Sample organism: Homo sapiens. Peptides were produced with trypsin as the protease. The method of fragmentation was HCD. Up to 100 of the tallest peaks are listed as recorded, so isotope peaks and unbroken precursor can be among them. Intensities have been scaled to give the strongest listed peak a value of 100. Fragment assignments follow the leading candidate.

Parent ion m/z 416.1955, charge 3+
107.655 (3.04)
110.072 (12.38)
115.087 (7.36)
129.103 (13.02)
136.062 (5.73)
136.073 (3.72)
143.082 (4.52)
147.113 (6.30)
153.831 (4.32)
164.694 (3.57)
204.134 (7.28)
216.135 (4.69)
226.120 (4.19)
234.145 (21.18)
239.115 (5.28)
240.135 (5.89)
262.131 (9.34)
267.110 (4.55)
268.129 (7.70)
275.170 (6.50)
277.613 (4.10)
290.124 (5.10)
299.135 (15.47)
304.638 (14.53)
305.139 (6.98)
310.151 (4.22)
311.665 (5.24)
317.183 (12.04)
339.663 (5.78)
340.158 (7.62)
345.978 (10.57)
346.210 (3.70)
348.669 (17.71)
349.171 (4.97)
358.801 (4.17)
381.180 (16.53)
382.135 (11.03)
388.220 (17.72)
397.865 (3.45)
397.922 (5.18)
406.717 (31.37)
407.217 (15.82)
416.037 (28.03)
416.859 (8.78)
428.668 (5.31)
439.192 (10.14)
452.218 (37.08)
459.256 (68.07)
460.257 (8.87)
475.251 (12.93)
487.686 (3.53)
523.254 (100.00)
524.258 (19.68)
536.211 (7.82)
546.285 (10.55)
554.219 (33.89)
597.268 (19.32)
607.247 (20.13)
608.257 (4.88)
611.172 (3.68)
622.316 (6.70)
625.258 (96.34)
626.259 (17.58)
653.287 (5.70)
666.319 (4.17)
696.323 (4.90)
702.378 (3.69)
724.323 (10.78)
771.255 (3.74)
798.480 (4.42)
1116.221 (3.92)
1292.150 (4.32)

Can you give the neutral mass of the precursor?
A neutral mass of 1245.565 Da follows from (m/z − 1.00728) × 3.

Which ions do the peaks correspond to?
y1 at 147.113 | y2 at 234.145 | y3 at 381.180 | y4 at 452.218 | y5 at 523.254 | y5^2 at 262.131 | y6 at 622.316 | y6^2 at 311.665 | b3 at 310.151 | b4 at 439.192 | b5 at 554.219 | b5^2 at 277.613 | b6 at 625.258 | b7 at 724.323 | y1-18 at 129.103 | y2-18 at 216.135 | y3-64 at 317.183 | y4-64 at 388.220 | y5-64 at 459.256 | b5-18 at 536.211 | b6-18 at 607.247 | int. AA-28 at 115.087 | int. AA at 143.082 | int. TH at 239.115 | int. HE at 267.110 | int. HED at 382.135 | imm(H) at 110.072 | y5-64+i at 460.257 | y5+i at 524.258 | b6+i at 626.259

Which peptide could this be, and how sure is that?
ATHEDAVAAM[Oxidation]SK (prob. 99%)

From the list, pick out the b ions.
b3, b4, b5, b6 and b7.